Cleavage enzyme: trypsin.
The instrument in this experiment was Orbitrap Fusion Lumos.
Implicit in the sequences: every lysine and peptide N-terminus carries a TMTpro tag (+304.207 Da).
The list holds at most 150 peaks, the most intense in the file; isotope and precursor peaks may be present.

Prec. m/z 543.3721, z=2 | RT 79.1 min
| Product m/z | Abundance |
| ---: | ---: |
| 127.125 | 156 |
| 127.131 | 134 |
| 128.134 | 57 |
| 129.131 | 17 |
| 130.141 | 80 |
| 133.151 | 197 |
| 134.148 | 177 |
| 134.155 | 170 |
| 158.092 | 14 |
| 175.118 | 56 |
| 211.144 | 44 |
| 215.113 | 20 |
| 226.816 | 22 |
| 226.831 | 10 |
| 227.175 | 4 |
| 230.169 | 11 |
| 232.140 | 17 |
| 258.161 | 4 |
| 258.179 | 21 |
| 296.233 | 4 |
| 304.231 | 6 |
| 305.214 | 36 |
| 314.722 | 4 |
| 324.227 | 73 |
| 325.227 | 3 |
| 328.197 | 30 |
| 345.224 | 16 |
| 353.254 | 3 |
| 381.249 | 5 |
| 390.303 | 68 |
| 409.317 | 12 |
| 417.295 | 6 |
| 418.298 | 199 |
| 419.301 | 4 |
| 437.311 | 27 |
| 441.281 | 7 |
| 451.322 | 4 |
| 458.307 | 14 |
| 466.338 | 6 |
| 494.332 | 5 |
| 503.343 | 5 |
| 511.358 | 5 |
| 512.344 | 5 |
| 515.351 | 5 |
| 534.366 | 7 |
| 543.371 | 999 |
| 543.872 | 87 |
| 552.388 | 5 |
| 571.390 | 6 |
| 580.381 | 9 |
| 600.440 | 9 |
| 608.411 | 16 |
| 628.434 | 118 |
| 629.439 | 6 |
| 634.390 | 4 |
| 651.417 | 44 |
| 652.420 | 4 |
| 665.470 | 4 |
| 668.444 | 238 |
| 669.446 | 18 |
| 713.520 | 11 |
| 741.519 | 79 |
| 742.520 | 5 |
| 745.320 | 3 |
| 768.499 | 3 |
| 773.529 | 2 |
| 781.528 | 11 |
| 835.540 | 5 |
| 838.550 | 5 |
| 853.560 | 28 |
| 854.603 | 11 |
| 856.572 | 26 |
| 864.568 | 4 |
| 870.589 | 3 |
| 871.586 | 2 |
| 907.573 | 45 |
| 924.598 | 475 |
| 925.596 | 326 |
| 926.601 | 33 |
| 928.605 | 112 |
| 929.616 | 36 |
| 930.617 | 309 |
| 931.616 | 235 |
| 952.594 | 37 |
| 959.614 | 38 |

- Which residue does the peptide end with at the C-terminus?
  Residue: arginine (R).

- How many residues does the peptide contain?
  Its length is 7 residues.

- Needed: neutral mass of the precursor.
  Subtract 1.00728 from the m/z and multiply the result by 2: 1084.730 Da.

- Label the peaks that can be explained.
  175.118 is y1, 232.140 is y2, 345.224 is y3, 458.307 is y4, 571.390 is y5, 668.444 is y6, 418.298 is b1, 515.351 is b2, 628.434 is b3, 741.519 is b4, 854.603 is b5, 158.092 is y1-NH3, 215.113 is y2-NH3, 328.197 is y3-NH3, 441.281 is y4-NH3, 651.417 is y6-NH3, 390.303 is a1, 600.440 is a3, 713.520 is a4, 534.366 is parent-H2O(2+), 543.371 is parent(2+), 211.144 is int(PL), 227.175 is int(LI), 324.227 is int(PLI), 437.311 is int(PLII), 494.332 is int(PLIIG), 305.214 is whole tag, 127.125 is reporter, 127.131 is reporter, 128.134 is reporter, 129.131 is reporter, 130.141 is reporter, 133.151 is reporter, 134.148 is reporter, 134.155 is reporter, 325.227 is int(PLI) 13C, 419.301 is b1 13C, 543.872 is parent(2+) 13C, 629.439 is b3 13C, 652.420 is y6-NH3 13C, 669.446 is y6 13C, 742.520 is b4 13C

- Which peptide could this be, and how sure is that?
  {"IPLIIGR": "95%"}

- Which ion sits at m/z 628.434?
  The m/z 628.434 peak is b3, meaning the first 3 residues (IPL), charge 1+.